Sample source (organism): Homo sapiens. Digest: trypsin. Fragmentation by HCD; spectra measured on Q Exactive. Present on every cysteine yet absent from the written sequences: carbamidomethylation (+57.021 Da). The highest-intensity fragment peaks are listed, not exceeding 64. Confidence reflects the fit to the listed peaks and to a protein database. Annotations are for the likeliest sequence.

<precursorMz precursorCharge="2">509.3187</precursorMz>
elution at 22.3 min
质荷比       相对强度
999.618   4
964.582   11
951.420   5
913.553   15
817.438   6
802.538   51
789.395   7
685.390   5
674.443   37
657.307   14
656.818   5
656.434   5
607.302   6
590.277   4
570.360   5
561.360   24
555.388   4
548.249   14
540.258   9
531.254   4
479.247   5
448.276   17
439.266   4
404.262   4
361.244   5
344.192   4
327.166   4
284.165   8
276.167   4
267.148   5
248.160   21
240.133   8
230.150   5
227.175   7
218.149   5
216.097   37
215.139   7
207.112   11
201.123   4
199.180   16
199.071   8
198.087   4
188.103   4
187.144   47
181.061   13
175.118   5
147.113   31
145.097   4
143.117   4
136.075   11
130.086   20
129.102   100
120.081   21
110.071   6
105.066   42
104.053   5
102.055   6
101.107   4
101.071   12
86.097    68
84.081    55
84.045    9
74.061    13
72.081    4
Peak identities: 74.06: imm T | 84.05: imm Q-NH3 | 84.08: imm K-NH3 | 86.10: imm L/I | 101.07: imm Q | 101.11: imm K | 129.10: y1-H2O | 130.09: y1-NH3 | 147.11: y1 | 188.10: a2 | 198.09: b2-H2O | 199.07: b2-NH3 | 216.10: b2 | 230.15: y2-H2O | 248.16: y2 | 327.17: b3-NH3 | 344.19: b3 | 361.24: y3 | 439.27: b4-H2O | 448.28: y4 | 561.36: y5 | 570.36: b5 | 656.43: y6-H2O | 674.44: y6 | 802.54: y7
ID: SQKLLSLTK
Probability correct: 99%
Modifications: none
Elemental formula: C45H84N12O14
Calculated monoisotopic mass: 1016.6230 Da
Precursor mass error: -0.1 ppm
Share of listed intensity explained: 60%
Bonds covered: 7 of 8
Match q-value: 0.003
Taxon: Homo sapiens
Precursor neutral mass: 1016.623 Da
Residues the ladder does not order: S1-Q2